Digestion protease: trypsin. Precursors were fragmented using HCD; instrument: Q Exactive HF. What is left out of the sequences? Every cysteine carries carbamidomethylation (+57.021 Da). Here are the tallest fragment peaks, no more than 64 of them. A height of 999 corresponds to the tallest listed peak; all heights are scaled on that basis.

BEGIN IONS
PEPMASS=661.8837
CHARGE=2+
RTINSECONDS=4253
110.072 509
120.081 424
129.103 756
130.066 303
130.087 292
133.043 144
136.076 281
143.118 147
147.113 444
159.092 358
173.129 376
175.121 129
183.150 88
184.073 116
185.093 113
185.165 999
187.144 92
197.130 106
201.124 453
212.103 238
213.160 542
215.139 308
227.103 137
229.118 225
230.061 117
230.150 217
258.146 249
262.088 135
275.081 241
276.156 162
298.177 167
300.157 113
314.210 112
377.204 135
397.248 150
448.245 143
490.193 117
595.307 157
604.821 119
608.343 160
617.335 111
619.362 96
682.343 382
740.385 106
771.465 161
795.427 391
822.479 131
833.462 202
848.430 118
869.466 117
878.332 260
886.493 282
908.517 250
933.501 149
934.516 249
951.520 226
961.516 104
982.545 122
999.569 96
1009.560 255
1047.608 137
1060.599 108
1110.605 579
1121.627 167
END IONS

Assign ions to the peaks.
185.17 (a2); 1110.61 (y10); 213.16 (b2); 120.08 (immonium F); 795.43 (y7); 682.34 (y6); 1009.56 (y9); 908.52 (y8); 258.15 (y2-H2O); 276.16 (y2); 595.31 (y5); 397.25 (b4-H2O); 448.25 (y4); 1047.61 (b10); 377.20 (y3); 314.21 (b3)

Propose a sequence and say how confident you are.
VLTTLISFATKE
ID confidence: 0.99

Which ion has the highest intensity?
That's a2 at m/z 185.165, in other words the first 2 residues (VL), charge 1+, minus CO.

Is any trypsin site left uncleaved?
Cleavage was missed after K11, for a total of 1.